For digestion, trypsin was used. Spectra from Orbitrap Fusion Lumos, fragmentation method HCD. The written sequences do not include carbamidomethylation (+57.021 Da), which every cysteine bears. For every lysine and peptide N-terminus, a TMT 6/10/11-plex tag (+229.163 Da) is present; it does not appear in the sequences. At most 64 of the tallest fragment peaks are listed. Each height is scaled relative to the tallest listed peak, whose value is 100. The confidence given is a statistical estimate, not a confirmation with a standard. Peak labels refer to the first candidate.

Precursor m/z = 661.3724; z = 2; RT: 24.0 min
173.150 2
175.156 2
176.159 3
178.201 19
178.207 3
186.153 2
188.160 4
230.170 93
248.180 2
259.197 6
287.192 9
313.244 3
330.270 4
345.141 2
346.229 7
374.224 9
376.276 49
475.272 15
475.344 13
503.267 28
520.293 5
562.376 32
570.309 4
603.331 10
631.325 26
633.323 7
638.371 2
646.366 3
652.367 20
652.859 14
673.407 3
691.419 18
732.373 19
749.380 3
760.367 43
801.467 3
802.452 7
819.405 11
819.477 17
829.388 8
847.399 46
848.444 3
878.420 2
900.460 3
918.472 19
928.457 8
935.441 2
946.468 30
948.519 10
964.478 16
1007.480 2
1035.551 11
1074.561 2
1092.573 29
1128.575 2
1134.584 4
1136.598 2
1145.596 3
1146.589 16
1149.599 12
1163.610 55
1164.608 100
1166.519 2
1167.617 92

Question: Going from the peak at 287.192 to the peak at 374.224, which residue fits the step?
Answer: With a residue mass of 87.032, serine (S) matches the gap of 87.032.

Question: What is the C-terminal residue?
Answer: That is lysine (K).

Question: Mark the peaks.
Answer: y1 +K at 376.276; y2 +V at 475.344; y3 +S at 562.376; y4 +E at 691.419; y5 +Q at 819.477; y6 +E at 948.519; y7 +S at 1035.551; b1 +G at 287.192; b2 +S at 374.224; b3 +E at 503.267; b4 +Q at 631.325; b5 +E at 760.367; b6 +S at 847.399; b7 +V at 946.468; y4-H2O at 673.407; y5-H2O at 801.467; y5-NH3 at 802.452; b6-H2O at 829.388; b7-H2O at 928.457; a1 at 259.197; a2 at 346.229; a3 at 475.272; a4 at 603.331; a5 at 732.373; a6 at 819.405; a7 at 918.472; prec-H2O²⁺ at 652.367; prec-NH3²⁺ at 652.859; internal SEQ at 345.141; tag ion at 230.170

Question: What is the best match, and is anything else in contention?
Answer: GSEQESVK, 0.99

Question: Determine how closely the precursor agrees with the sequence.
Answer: m/z calculated: 661.3718. Resulting error: +0.9 ppm.